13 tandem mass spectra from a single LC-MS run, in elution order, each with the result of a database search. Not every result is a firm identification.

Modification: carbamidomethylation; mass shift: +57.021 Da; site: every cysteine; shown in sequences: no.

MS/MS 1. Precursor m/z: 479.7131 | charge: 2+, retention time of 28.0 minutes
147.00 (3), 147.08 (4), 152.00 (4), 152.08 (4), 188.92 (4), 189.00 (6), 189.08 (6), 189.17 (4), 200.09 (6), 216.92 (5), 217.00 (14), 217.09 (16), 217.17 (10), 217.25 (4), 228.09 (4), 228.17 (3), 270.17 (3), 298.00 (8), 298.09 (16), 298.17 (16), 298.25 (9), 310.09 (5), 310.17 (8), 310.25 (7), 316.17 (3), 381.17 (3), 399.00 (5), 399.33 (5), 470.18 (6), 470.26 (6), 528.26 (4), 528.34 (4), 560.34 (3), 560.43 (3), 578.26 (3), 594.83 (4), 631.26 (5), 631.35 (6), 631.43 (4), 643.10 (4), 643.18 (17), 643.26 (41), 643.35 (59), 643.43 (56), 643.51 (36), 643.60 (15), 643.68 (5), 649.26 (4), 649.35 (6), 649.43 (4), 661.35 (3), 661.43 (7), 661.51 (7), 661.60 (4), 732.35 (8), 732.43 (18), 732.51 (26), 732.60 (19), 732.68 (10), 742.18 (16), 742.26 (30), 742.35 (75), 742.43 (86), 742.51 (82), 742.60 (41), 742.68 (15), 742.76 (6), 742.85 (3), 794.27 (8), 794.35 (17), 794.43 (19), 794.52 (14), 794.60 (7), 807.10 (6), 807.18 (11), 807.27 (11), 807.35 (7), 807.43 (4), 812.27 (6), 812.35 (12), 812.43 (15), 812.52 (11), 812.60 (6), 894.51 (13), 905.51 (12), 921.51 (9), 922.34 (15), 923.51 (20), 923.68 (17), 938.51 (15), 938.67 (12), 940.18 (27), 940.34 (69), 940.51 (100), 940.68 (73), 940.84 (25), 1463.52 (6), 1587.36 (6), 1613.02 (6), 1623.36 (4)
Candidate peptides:
1. DTVDM[Oxidation]AYK: 0.90
Error: +0.3 ppm; Backbone bonds with an ion: 6 of 7; From protein: L-lactate dehydrogenase (ldh, P62054)
Peak assignments: 147.08 (y1), 310.17 (y2), 381.17 (y3), 528.26 (y4), 643.35 (y5), 742.43 (y6), 217.09 (b2), 316.17 (b3), 578.26 (b5), 649.35 (b6), 812.43 (b7), 298.17 (b3-H2O), 560.34 (b5-H2O), 631.35 (b6-H2O), 794.43 (b7-H2O), 189.00 (a2)

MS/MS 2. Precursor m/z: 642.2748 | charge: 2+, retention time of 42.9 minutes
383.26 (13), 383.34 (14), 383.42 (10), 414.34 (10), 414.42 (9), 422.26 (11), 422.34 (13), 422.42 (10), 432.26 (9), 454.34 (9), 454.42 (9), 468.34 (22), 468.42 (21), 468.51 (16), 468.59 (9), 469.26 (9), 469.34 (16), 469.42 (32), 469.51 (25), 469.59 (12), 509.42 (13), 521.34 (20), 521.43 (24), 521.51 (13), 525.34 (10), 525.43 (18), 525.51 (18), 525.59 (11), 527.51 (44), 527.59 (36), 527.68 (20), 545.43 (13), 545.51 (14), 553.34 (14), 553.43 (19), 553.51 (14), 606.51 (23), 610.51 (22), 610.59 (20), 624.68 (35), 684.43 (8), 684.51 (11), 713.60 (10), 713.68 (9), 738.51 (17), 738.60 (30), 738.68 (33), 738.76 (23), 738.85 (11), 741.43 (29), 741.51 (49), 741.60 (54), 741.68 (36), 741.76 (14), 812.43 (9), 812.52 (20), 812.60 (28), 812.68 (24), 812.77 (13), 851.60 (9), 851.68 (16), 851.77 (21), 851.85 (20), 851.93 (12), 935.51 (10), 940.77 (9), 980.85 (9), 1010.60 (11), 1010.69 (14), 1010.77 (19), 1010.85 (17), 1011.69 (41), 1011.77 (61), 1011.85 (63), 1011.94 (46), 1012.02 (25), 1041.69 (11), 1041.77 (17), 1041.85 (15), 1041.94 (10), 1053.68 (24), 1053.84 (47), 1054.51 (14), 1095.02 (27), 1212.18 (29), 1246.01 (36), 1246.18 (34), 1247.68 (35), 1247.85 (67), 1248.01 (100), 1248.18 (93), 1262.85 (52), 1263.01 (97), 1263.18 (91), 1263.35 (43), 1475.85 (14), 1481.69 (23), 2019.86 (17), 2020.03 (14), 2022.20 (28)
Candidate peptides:
1. EITQAGMMDCK: 0.90
Error: -0.4 ppm; Backbone bonds with an ion: 7 of 10; From protein: Elongation factor Ts (tsf, P61335)
Peak assignments: 422.34 (y3), 553.43 (y4), 684.51 (y5), 741.60 (y6), 812.60 (y7), 940.77 (y8), 1041.77 (y9), 521.43 (y9++), 454.42 (b4-H2O), 525.51 (b5-H2O), 713.60 (b7-H2O)

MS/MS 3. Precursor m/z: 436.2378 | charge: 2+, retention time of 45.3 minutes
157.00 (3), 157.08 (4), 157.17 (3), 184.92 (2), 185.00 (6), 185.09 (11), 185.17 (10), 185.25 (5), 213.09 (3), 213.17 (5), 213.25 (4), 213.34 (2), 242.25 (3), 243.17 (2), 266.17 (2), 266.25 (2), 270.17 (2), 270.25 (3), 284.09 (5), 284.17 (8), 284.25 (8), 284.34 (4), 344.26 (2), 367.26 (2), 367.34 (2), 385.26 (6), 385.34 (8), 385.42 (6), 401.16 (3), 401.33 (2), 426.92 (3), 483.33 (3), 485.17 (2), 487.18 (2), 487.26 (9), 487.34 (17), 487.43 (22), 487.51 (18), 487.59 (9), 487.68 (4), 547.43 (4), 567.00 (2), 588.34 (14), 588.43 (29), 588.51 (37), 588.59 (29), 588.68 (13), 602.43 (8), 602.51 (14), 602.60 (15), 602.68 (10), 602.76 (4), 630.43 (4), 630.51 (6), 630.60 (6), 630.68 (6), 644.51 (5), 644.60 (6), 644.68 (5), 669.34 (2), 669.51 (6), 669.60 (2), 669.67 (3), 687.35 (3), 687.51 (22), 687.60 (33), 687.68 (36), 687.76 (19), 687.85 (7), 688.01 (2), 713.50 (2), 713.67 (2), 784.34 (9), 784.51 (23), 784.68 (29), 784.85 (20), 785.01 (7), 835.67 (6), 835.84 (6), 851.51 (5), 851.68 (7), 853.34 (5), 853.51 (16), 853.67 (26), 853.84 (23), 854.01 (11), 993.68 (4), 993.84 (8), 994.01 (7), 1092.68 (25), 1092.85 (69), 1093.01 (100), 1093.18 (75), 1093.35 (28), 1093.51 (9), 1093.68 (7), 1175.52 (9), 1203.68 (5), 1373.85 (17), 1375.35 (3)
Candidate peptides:
1. SPVTPWGK: 0.45
2. another sequence or form: 0.55
Peak assignments: 487.43 (y4), 588.51 (y5), 687.68 (y6), 784.68 (y7), 185.09 (b2), 284.17 (b3), 385.34 (b4), 669.51 (y6-H2O), 266.25 (b3-H2O), 367.34 (b4-H2O), 157.17 (a2)

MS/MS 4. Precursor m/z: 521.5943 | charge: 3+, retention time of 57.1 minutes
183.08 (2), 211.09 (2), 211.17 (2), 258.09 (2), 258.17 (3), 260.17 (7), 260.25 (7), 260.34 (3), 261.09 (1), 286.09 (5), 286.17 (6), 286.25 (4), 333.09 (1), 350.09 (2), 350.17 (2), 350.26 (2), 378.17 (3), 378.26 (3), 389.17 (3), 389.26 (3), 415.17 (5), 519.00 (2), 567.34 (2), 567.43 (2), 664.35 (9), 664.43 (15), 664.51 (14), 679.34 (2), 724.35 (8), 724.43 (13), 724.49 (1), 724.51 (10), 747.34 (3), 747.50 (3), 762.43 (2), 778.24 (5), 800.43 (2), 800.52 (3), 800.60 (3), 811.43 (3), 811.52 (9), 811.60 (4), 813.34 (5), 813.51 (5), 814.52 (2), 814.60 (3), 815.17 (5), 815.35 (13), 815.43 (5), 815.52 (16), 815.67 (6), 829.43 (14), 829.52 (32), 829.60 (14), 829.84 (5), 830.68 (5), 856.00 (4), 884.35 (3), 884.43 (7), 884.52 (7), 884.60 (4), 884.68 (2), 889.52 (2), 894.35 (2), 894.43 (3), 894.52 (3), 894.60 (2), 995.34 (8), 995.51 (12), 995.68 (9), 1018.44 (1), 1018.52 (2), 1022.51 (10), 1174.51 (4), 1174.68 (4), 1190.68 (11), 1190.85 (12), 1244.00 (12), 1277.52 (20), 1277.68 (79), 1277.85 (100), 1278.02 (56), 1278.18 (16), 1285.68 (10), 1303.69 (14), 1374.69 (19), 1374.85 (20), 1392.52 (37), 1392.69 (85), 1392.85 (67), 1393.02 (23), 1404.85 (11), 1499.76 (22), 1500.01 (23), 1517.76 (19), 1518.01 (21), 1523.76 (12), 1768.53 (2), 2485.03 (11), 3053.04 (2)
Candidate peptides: no peptide assigned

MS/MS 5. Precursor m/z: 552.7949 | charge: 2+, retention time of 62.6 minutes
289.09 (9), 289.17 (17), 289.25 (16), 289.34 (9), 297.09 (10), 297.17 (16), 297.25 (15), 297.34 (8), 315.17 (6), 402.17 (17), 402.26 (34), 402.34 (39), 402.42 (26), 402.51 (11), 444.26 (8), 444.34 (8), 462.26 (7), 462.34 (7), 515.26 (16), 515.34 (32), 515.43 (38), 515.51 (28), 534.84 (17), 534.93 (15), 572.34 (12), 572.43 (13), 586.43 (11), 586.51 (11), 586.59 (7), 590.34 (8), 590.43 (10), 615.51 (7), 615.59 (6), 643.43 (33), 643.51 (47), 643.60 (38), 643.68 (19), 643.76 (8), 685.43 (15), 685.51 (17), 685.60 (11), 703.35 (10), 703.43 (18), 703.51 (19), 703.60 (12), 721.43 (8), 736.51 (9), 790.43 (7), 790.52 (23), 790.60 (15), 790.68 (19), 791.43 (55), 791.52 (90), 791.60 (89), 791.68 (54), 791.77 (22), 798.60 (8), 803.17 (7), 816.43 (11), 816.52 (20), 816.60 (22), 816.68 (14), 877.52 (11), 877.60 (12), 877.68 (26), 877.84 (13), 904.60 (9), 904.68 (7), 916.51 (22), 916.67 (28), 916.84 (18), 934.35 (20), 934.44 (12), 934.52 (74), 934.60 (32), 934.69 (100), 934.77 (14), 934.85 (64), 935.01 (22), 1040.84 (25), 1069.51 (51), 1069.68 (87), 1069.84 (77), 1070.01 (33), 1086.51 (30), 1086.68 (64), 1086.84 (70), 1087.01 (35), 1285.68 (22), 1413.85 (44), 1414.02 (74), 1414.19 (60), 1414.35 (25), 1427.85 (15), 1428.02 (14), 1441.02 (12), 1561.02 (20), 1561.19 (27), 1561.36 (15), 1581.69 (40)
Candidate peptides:
1. GIGSM[Oxidation]GAIINR: 0.90
Error: -0.4 ppm; Backbone bonds with an ion: 8 of 10; From protein: Large ribosomal subunit protein uL3 (rplC, Q6MSM6)
Peak assignments: 289.17 (y2), 402.34 (y3), 515.43 (y4), 586.43 (y5), 643.51 (y6), 790.52 (y7), 877.68 (y8), 934.69 (y9), 315.17 (b4), 462.26 (b5), 590.43 (b7), 703.51 (b8), 816.60 (b9), 916.51 (y9-H2O), 297.17 (b4-H2O), 444.26 (b5-H2O), 572.43 (b7-H2O), 685.51 (b8-H2O), 798.60 (b9-H2O)

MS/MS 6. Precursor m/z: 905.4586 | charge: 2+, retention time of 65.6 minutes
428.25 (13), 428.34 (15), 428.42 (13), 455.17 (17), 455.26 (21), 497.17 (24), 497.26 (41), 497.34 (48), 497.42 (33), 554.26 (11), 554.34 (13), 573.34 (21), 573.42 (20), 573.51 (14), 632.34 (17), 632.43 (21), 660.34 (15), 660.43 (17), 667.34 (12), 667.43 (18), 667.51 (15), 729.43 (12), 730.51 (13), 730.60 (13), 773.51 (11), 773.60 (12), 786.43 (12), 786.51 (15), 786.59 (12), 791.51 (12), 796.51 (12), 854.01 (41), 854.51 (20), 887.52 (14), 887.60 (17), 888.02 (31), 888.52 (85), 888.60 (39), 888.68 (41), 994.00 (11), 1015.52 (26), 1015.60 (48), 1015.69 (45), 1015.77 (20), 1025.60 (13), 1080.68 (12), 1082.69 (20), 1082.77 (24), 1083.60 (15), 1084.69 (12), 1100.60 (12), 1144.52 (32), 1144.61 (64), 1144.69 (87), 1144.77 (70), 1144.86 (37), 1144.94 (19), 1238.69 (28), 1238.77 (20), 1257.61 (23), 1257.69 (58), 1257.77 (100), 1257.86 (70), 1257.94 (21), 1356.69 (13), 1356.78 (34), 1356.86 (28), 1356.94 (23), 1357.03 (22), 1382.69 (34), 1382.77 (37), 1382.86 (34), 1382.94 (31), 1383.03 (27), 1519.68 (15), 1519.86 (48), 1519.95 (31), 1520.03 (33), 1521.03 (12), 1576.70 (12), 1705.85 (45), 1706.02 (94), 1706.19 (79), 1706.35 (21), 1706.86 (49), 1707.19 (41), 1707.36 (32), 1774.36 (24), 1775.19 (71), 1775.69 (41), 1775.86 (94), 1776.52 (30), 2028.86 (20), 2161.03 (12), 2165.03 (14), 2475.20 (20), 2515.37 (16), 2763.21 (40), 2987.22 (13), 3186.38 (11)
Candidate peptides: no peptide assigned

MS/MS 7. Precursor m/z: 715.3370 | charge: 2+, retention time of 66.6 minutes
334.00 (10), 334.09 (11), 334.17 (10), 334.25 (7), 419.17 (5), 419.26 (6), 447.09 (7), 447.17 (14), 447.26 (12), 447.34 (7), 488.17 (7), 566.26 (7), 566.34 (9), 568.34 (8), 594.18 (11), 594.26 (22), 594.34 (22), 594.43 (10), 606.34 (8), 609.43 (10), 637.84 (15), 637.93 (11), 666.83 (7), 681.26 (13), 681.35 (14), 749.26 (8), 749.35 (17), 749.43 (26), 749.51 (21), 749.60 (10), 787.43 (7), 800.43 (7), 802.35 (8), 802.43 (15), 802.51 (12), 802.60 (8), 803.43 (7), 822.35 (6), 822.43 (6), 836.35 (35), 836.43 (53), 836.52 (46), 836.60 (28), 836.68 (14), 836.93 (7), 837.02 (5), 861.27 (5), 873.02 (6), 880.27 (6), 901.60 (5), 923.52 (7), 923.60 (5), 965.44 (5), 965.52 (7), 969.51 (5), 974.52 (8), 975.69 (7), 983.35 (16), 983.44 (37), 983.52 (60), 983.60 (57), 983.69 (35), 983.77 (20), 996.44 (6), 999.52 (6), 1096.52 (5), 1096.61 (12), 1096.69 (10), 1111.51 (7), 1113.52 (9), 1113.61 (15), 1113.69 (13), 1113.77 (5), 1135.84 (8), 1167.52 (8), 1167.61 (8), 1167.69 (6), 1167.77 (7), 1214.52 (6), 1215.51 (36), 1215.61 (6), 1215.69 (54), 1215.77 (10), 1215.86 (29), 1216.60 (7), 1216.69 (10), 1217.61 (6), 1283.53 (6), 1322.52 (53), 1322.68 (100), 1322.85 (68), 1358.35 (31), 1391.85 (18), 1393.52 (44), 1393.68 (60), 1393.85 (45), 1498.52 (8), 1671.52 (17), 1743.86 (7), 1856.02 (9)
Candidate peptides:
1. DM[Oxidation]ALFSPYDVQK: 0.90
Error: -0.0 ppm; Backbone bonds with an ion: 6 of 11; From protein: Ribonucleoside-diphosphate reductase (TS59_0936, A0AAE2EI24)
Peak assignments: 749.43 (y6), 836.43 (y7), 983.52 (y8), 1096.61 (y9), 1167.61 (y10), 334.09 (b3), 447.17 (b4), 594.26 (b5), 681.35 (b6), 1283.53 (b11), 965.52 (y8-H2O), 923.52 (b8-H2O), 419.26 (a4), 566.34 (a5)

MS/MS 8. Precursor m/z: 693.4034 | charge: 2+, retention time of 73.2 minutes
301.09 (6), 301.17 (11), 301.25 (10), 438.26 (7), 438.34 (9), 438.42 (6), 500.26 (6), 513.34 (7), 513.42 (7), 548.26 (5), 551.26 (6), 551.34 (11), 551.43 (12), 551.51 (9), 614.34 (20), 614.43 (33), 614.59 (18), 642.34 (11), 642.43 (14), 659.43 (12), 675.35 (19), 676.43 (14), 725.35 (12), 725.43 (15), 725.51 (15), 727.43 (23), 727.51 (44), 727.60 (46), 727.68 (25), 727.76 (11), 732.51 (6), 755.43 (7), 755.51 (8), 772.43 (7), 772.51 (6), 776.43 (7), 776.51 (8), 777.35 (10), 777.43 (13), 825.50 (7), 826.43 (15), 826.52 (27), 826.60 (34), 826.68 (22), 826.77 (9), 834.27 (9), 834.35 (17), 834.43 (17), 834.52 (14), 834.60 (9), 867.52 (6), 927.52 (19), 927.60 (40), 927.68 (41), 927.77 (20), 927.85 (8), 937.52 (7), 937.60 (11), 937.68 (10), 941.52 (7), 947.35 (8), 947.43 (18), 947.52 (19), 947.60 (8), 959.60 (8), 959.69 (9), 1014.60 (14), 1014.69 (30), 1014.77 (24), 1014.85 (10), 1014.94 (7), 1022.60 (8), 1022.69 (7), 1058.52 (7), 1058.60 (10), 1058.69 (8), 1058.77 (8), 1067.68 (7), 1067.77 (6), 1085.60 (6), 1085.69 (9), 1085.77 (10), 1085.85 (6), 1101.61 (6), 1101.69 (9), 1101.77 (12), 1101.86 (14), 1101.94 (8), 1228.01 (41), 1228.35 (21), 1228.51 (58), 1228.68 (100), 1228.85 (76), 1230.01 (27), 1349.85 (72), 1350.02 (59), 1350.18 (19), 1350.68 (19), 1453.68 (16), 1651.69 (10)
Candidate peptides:
1. IGNSSTVLTLVGPK: 0.90
Error: -0.2 ppm; Backbone bonds with an ion: 8 of 13; From protein: Heat-inducible transcription repressor HrcA (hrcA, Q6MT04)
Peak assignments: 301.17 (y3), 513.34 (y5), 614.43 (y6), 727.60 (y7), 826.60 (y8), 927.68 (y9), 1014.69 (y10), 1101.86 (y11), 551.43 (y11++), 659.43 (b7), 772.43 (b8), 1085.77 (b11), 642.43 (b7-NH3), 755.51 (b8-NH3), 1067.68 (b11-H2O)

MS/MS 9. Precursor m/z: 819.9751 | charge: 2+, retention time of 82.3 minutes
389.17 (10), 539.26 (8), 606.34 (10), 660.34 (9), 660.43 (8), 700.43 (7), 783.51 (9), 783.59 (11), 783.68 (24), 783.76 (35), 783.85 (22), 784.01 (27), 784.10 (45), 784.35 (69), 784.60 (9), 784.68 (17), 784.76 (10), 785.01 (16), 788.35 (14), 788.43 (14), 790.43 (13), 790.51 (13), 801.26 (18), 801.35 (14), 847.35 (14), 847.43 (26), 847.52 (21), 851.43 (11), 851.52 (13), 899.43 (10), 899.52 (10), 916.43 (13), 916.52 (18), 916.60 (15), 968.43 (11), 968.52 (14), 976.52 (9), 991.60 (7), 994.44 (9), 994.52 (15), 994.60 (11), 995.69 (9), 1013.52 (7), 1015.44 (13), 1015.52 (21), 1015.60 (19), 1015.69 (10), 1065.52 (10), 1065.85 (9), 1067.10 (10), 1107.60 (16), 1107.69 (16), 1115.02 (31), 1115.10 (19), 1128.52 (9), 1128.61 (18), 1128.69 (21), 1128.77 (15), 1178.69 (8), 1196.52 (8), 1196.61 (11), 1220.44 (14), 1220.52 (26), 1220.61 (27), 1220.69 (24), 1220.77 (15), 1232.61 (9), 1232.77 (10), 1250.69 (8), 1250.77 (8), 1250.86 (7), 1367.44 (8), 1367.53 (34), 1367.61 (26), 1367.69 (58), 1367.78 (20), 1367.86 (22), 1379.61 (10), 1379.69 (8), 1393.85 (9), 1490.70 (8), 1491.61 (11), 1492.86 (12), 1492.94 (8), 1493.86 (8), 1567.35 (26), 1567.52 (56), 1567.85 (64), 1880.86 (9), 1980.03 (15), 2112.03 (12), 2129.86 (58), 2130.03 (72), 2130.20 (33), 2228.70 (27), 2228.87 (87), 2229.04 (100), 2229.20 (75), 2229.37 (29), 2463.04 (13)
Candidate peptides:
1. GPVASVLVQQGTLEIK: 0.90
Error: +0.3 ppm; Backbone bonds with an ion: 8 of 15; From protein: Translation initiation factor IF-2 (infB, Q6MTQ0)
Peak assignments: 389.17 (y3), 660.34 (y6), 788.43 (y7), 916.52 (y8), 1015.52 (y9), 1128.69 (y10), 851.52 (b9), 1250.69 (b13), 1379.61 (b14), 1492.86 (b15), 899.52 (y8-NH3), 1367.86 (y13-H2O), 606.34 (b7-H2O), 1232.77 (b13-H2O)

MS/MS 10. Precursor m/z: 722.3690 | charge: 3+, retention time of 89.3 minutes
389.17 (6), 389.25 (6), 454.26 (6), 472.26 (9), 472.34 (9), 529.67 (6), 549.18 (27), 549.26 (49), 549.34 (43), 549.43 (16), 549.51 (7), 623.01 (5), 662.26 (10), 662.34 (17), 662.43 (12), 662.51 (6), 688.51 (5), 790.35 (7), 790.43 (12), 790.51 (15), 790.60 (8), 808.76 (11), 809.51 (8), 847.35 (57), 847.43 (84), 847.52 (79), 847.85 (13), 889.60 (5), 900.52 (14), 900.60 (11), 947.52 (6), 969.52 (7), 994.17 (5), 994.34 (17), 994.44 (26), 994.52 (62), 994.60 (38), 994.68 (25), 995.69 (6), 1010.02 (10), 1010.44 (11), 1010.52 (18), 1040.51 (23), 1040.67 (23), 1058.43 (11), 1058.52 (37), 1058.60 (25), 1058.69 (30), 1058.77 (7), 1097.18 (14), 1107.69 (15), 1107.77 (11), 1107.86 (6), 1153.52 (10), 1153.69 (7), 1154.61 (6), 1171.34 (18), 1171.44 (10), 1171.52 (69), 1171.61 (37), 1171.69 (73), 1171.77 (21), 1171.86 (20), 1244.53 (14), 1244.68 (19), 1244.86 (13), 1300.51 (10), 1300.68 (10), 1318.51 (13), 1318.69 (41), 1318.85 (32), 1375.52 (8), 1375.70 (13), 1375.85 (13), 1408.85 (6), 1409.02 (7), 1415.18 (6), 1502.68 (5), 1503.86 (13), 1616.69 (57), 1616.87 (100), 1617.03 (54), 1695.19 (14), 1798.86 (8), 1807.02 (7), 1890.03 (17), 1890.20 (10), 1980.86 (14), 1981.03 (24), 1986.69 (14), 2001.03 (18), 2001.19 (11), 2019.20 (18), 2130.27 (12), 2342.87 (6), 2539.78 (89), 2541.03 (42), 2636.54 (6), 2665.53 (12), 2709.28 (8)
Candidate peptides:
1. IASSIGDQQSALFGQLCLEK: 0.99
Error: +0.8 ppm; Backbone bonds with an ion: 14 of 19; From protein: Glycerol kinase (glpK, Q6MTY7)
Peak assignments: 389.25 (y3), 549.26 (y4), 662.34 (y5), 790.51 (y6), 847.43 (y7), 994.52 (y8), 1107.69 (y9), 847.85 (y15++), 1807.02 (y16), 947.52 (y17++), 1981.03 (y18), 472.34 (b5), 900.52 (b9), 1058.52 (b11), 529.67 (b11++), 1171.69 (b12), 1318.69 (b13), 1375.70 (b14), 1503.86 (b15), 1616.87 (b16), 808.76 (b16++), 1890.03 (b18), 2019.20 (b19), 1010.44 (b19++), 454.26 (b5-H2O), 969.52 (b10-H2O), 1040.51 (b11-H2O), 1153.52 (b12-H2O), 1300.68 (b13-H2O), 2001.03 (b19-H2O)

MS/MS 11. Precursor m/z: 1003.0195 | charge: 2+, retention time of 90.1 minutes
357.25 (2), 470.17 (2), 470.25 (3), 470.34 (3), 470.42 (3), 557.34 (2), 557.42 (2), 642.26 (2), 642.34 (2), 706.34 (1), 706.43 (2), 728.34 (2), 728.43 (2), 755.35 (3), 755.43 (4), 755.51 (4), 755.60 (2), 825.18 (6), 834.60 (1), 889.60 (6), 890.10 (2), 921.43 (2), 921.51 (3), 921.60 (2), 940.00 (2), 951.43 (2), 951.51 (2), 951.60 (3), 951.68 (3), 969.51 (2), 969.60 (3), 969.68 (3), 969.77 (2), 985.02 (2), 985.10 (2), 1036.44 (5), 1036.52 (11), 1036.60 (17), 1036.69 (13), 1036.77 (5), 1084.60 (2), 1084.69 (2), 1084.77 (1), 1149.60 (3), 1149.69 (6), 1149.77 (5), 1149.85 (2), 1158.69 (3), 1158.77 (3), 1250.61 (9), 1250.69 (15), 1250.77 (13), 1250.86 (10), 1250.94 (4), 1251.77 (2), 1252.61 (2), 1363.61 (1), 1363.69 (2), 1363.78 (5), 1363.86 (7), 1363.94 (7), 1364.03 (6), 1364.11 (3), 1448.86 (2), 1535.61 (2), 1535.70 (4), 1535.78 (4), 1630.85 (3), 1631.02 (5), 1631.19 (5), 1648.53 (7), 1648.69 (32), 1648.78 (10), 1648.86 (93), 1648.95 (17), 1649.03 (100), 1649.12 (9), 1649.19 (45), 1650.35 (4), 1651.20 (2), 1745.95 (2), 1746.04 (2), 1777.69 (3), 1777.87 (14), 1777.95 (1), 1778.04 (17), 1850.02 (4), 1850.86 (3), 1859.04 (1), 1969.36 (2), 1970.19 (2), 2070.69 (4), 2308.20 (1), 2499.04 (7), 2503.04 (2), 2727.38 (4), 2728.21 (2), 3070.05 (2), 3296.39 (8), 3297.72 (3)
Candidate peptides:
1. NIEPGMITIDSNYSPIIK: 0.99
Error: +0.3 ppm; Backbone bonds with an ion: 12 of 17; From protein: DNA-directed RNA polymerase subunit alpha (rpoA, Q6MSP9)
Peak assignments: 470.34 (y4), 557.34 (y5), 834.60 (y7), 921.51 (y8), 1036.60 (y9), 1149.69 (y10), 1250.69 (y11), 1363.94 (y12), 1649.03 (y15), 825.18 (y15++), 1778.04 (y16), 889.60 (y16++), 357.25 (b3), 642.34 (b6), 755.43 (b7), 969.60 (b9), 1084.69 (b10), 1448.86 (b13), 1535.70 (b14), 1745.95 (b16), 1859.04 (b17), 1631.02 (y15-H2O), 951.60 (b9-H2O)

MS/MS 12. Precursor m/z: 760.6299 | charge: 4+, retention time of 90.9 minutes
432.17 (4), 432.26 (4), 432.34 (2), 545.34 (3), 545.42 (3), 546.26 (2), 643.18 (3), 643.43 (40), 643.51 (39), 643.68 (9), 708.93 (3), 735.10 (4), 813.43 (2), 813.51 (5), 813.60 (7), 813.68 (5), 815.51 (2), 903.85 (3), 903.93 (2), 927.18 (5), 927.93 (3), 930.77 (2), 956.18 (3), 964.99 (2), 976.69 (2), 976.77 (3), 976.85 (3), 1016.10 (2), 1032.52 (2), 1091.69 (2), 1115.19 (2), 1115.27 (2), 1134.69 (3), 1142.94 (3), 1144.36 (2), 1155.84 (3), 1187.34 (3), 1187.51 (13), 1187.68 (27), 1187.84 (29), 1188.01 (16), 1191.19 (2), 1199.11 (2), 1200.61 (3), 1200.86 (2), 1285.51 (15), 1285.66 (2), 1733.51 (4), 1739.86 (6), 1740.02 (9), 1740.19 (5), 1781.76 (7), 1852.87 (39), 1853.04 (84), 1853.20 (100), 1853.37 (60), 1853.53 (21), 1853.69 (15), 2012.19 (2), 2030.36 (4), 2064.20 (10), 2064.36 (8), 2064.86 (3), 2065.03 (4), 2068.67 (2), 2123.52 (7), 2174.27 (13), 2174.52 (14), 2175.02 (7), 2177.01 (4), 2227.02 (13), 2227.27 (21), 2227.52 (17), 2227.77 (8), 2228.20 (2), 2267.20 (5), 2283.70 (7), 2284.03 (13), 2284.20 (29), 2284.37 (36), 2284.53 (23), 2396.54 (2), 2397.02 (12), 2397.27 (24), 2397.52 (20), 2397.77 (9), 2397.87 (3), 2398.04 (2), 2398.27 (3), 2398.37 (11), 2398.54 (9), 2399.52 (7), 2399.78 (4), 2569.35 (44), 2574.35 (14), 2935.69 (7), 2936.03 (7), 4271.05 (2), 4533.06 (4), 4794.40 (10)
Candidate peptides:
1. DYTGHGIGLALHEDPYIPNYGIPNTGVR: 0.90
Error: +0.6 ppm; Backbone bonds with an ion: 8 of 27; From protein: Methionine aminopeptidase (map, A0AAE2EIU4)
Peak assignments: 432.26 (y4), 643.43 (y6), 813.60 (y8), 976.77 (y9), 1187.84 (y11), 1740.02 (b16), 1853.20 (b17), 927.18 (b17++), 2064.20 (b19), 2227.27 (b20), 2284.37 (b21), 1142.94 (b21++), 2397.27 (b22), 956.18 (b27+++), 2267.20 (b21-NH3)

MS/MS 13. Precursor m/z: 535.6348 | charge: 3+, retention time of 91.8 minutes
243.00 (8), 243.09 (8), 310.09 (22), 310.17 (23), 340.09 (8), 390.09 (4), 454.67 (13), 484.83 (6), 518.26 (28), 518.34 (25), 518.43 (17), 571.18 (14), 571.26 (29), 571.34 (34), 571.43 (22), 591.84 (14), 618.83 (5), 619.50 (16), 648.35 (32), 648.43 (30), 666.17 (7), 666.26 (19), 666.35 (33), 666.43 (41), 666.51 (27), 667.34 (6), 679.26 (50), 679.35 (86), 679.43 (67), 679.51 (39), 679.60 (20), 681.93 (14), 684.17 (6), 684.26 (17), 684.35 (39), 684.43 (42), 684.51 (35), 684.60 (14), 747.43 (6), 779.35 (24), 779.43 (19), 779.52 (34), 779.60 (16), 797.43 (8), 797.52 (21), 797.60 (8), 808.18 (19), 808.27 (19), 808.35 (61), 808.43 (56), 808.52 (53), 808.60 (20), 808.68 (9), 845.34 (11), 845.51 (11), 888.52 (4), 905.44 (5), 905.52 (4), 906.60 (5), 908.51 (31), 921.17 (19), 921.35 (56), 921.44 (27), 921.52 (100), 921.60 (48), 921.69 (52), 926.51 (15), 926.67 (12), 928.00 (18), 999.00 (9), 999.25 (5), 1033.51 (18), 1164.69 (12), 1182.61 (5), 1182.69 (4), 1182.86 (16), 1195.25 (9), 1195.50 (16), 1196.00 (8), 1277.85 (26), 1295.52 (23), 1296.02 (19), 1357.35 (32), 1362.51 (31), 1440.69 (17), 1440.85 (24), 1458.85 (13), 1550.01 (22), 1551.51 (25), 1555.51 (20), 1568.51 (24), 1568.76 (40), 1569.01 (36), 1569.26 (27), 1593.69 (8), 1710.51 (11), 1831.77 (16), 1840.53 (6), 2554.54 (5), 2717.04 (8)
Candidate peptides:
1. EITNLILEGQALYK: 0.99
Error: +0.3 ppm; Backbone bonds with an ion: 8 of 13; From protein: Metallo-beta-lactamase superfamily protein (TS59_0332, A0AAE2EJF7)
Peak assignments: 310.17 (y2), 679.35 (y6), 340.09 (y6++), 808.35 (y7), 921.52 (y8), 518.26 (y9++), 1362.51 (y12), 681.93 (y12++), 243.00 (b2), 571.34 (b5), 684.43 (b6), 797.52 (b7), 926.51 (b8), 1182.86 (b11), 591.84 (b11++), 1295.52 (b12), 648.35 (b12++), 1458.85 (b13), 666.43 (b6-H2O), 779.52 (b7-H2O), 390.09 (b7-H2O++), 908.51 (b8-H2O), 1164.69 (b11-H2O), 1440.85 (b13-H2O)

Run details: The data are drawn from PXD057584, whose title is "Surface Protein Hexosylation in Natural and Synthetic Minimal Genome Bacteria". The study covers Mycoplasmoides genitalium G37 and Mycoplasma mycoides subsp. capri str. GM12. Conditions of this sample: strain: JCVI-Syn3A; material: membrane-enriched cell fraction; genotype: synthetic minimal genome; medium: SP4 medium with 3 mg/mL maltose; time: stationary phase; extract: trypsin/Lys-C digest, C18 cleanup. Digestion was done with trypsin. For these measurements the instrument was LTQ Orbitrap Velos Pro. Low-resolution MS/MS; allow 0.5 m/z on fragment masses.